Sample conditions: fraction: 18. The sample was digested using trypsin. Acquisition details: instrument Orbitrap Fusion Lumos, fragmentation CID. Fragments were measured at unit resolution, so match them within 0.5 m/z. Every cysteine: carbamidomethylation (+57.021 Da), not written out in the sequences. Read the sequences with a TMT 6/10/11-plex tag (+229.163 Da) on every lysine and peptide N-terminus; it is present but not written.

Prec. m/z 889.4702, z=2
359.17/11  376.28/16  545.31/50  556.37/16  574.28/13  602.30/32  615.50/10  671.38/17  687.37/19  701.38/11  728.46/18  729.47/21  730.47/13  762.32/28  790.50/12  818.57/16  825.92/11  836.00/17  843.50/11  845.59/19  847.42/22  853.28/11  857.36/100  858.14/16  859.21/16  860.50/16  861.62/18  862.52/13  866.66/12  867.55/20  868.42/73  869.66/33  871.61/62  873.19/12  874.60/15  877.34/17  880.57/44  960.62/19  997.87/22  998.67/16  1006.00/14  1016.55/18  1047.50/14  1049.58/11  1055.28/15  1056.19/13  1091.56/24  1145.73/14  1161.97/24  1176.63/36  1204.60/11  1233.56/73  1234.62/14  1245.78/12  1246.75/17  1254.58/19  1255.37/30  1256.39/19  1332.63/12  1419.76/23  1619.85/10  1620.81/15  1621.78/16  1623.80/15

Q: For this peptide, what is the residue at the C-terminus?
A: R, that is, arginine.

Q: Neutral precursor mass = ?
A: Neutral mass = 2 × (m/z − 1.00728) = 1776.926 Da.

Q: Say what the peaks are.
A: 545.31: y5, 818.57: y8 +SAD, 1091.56: y10 +CL, 1204.60: y11 +L, 1419.76: y13 +TN, 574.28: b3 +ETN, 687.37: b4 +L, 847.42: b5 +C, 960.62: b6 +L, 1047.50: b7 +S, 1233.56: b9 +AD, 1332.63: b10 +V, 556.37: b3-H2O, 359.17: b1 or y3, 880.57: parent-H2O 2+, 1234.62: b9 M+1

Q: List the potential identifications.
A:
* ETNLCLSADVSLAR	very strong

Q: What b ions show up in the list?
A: b3, b4, b5, b6, b7, b9 and b10.

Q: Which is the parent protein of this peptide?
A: Uridine 5'-monophosphate synthase (UMPS, P11172), residues 251 to 264.

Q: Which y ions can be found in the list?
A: y5, y8, y10, y11 and y13.